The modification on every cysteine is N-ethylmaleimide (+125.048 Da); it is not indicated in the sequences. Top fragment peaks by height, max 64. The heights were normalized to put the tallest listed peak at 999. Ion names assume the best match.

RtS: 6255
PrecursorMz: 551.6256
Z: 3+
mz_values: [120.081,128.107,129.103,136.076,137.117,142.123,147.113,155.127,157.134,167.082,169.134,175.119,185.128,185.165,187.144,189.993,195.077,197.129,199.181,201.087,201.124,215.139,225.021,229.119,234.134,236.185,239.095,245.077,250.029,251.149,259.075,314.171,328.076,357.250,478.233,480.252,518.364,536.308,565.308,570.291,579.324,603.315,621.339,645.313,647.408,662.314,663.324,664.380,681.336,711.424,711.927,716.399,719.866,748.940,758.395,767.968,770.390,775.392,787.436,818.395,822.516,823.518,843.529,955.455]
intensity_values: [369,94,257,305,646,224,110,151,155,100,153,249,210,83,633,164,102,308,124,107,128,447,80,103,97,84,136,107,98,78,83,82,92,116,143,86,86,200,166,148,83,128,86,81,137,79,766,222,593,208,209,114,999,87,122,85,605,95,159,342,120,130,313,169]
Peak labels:
y12^2+: 719.87
y11^2+: 663.32
a2: 187.14
y13^2+: 770.39
y5: 681.34
b2: 215.14
imm. F: 120.08
y6: 818.40
b2-18: 197.13
y1: 175.12
internal AL: 185.13
y7: 955.46
internal AL-28: 157.13
y9^2+: 570.29
y7^2+: 478.23
internal EA: 201.09
internal EAL: 314.17
internal LH: 251.15
Interpretation: ITLGEALHHPFFDR
Match confidence: high, 99%
Other contenders: nothing close
Modified residues: none; Formula: C77H113N21O20; Monoisotopic mass: 1651.8471 Da; Error: +4.8 ppm; Matched intensity: 49%; Bond coverage: 8 of 13; Precursor neutral mass: 1651.855 Da; Order not shown by the fragments: G4-E5, A6-L7, P10-D13

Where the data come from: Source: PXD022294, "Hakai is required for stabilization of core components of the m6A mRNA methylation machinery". Organism of origin: Drosophila melanogaster. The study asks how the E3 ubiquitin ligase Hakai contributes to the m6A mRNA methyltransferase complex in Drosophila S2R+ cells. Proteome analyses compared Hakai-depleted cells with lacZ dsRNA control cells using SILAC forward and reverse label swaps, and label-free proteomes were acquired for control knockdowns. Experimental condition: strain: S2R+; material: cells; silac mix: Hakai knockdown (heavy) vs lacZ control knockdown (light), forward. Proteins were cut into peptides with trypsin. Fragmentation: HCD; instrument: Q Exactive Plus.